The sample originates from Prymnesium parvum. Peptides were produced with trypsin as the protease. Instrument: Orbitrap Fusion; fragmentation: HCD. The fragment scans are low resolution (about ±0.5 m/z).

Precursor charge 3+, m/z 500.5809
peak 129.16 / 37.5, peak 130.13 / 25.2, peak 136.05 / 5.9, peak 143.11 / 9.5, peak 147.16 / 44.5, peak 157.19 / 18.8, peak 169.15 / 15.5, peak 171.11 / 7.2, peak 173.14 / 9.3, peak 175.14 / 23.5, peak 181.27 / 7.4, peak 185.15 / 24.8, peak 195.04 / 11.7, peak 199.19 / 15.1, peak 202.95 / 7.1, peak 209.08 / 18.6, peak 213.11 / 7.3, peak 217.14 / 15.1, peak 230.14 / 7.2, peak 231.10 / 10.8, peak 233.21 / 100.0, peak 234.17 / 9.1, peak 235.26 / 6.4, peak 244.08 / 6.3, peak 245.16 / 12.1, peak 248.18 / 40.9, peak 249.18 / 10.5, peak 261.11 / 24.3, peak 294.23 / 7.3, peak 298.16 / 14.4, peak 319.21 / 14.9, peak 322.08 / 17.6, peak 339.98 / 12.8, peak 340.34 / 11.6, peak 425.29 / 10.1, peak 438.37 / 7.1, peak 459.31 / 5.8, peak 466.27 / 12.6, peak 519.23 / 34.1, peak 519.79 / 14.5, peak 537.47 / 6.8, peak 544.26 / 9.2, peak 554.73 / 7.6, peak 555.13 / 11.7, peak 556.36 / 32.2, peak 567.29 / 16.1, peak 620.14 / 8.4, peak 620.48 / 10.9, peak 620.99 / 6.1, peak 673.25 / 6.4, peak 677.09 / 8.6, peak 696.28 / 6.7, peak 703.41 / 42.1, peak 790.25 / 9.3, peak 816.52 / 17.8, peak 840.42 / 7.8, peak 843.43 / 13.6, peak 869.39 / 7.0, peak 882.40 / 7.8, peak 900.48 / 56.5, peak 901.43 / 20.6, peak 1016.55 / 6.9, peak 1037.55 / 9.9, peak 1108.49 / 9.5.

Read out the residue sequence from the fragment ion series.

The uncharged mass of the precursor at m/z 500.5809 (3+) is 1498.721 Da.

Here is the y series, read from the C-terminus and starting from water plus a proton (19.018):
y1 147.16: +128.14 = K/Q
y2 248.18: +101.02 = T
y3 319.21: +71.03 = A
y4 466.27: +147.06 = F
y5 567.29: +101.02 = T
y6 696.28: +128.99 = E
y7 843.43: +147.15 = F
y8 900.48: +57.05 = G
y9 1037.55: +137.07 = H
y10 1108.49: +70.94 = A
Last y ion to whole peptide (MH+): 391.24 = an open gap

Sequence with mass gaps: [391.24]AHGFETFAT(K/Q).

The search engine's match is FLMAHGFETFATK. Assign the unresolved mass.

391.24 Da is FLM, whose residues add up to 391.193.
Whole peptide: calculated 1498.728 Da, measured 1498.721.

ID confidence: near certain
Assigned peaks:
- y1-H2O, 129.16
- y1, 147.16
- y2-H2O, 230.14
- y2-NH3, 231.10
- a2, 233.21
- y2, 248.18
- b2, 261.11
- y3, 319.21
- y4, 466.27
- y9++, 519.23
- y10++, 555.13
- y5, 567.29
- y11++, 620.48
- y12++, 677.09
- y6, 696.28
- y7, 843.43
- y8-H2O, 882.40
- y8, 900.48
- y8 isotope, 901.43
- b9-H2O, 1016.55
- y9, 1037.55
- y10, 1108.49